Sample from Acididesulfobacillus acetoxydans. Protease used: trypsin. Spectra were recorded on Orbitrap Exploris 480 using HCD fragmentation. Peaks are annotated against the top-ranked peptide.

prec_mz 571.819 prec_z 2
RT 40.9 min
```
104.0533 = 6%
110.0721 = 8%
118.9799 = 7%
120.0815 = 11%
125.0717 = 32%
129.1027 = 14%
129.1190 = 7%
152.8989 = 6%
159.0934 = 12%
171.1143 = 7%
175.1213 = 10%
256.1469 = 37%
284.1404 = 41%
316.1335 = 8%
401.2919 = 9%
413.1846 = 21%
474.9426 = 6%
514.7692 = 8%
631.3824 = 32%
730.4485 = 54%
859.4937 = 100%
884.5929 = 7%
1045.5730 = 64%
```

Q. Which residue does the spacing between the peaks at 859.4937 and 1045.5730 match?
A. The observed gap, 186.0793, agrees with the residue mass of tryptophan (W), 186.0793.

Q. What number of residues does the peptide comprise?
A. 9 residues in total.

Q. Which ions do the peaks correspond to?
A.
175.1213 → y1
401.2919 → y3
631.3824 → y5
730.4485 → y6
859.4937 → y7
1045.5730 → y8
284.1404 → b2
413.1846 → b3
256.1469 → a2
316.1335 → int(WE)
159.0934 → W immonium

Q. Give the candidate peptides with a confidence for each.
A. PWEVTELLR, confident, 99%

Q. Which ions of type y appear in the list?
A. y1, y3, y5, y6, y7 and y8.